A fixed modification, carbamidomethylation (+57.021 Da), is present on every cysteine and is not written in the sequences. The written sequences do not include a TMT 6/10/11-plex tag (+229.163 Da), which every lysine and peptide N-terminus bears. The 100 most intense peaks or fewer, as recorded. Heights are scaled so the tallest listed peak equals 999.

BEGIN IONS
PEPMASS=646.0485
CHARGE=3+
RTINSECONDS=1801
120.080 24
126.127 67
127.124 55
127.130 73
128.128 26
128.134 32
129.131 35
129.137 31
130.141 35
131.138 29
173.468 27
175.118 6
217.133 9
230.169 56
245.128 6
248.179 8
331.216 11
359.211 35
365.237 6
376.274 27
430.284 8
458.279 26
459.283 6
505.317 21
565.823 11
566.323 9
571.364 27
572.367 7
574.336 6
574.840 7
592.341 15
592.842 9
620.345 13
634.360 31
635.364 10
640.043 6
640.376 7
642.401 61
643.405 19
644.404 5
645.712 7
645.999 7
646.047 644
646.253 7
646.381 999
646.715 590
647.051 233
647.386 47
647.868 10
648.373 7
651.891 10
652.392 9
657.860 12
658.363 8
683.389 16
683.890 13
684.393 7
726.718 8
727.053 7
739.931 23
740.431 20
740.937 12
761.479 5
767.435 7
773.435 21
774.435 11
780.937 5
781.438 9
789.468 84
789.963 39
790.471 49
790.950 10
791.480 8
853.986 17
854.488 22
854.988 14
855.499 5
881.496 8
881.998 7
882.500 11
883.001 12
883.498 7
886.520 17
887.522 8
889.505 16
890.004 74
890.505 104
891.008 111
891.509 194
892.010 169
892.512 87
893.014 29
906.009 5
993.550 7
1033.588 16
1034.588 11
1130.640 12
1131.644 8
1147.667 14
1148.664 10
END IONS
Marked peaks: 120.08 -> imm(F), 126.13 -> tag reporter, 127.12 -> tag reporter, 127.13 -> tag reporter, 128.13 -> tag reporter, 128.13 -> tag reporter, 129.13 -> tag reporter, 129.14 -> tag reporter, 130.14 -> tag reporter, 131.14 -> tag reporter, 217.13 -> int. FP-CO, 230.17 -> cleaved tag, 245.13 -> int. FP, 331.22 -> a1+, 359.21 -> b1+, 376.27 -> y1+, 430.28 -> a2+, 458.28 -> b2+, 459.28 -> b2+ isotope, 505.32 -> y2+, 565.82 -> y7-NH3++, 566.32 -> y7-NH3++ isotope, 571.36 -> b3+, 572.37 -> b3+ isotope, 574.34 -> y7++, 574.84 -> y7++ isotope, 634.36 -> y3+, 635.36 -> y3+ isotope, 640.04 -> prec-H2O+++, 640.38 -> prec-H2O+++ isotope, 642.40 -> b4+, 643.41 -> b4+ isotope, 644.40 -> b4+ 2nd isotope, 646.05 -> prec+++, 646.38 -> prec+++ isotope, 646.72 -> prec+++ 2nd isotope, 647.05 -> prec+++ 3rd isotope, 647.87 -> y8++, 648.37 -> y8++ isotope, 651.89 -> b9++, 652.39 -> b9++ isotope, 683.39 -> y9++, 683.89 -> y9++ isotope, 684.39 -> y9++ 2nd isotope, 739.93 -> y10++, 740.43 -> y10++ isotope, 740.94 -> y10++ 2nd isotope, 761.48 -> a5+, 773.44 -> y4-NH3+, 774.44 -> y4-NH3+ isotope, 780.94 -> b11++, 781.44 -> b11++ isotope, 789.47 -> b5+, 790.47 -> b5+ isotope, 791.48 -> b5+ 2nd isotope, 886.52 -> b6+, 887.52 -> b6+ isotope, 1033.59 -> b7+, 1034.59 -> b7+ isotope, 1130.64 -> y7-NH3+, 1131.64 -> y7-NH3+ isotope, 1147.67 -> y7+, 1148.66 -> y7+ isotope
Call: EVIAFPFLREEK
Confidence in the match: 0.99
Mods: only the fixed ones
Precursor error: +0.1 ppm
Explained intensity: 76%
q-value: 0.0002
Neutral mass: 1935.124 Da
Residues whose order the peaks leave open: L8-R9

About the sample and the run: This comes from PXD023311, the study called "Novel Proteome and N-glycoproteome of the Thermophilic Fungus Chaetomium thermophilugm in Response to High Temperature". organism=Thermochaetoides thermophila. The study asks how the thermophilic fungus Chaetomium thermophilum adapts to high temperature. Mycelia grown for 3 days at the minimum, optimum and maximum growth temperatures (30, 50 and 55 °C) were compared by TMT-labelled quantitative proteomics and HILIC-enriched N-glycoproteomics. Sample conditions: strain: CGMCC 3.17990; material: mycelium; medium: CCM medium; time: 3 days growth; temperature: 30, 50 and 55 °C mixed in one TMT set; fraction: 10. Enzyme used for proteolysis: trypsin. Tandem mass spectra were obtained on Q Exactive Plus by means of HCD fragmentation.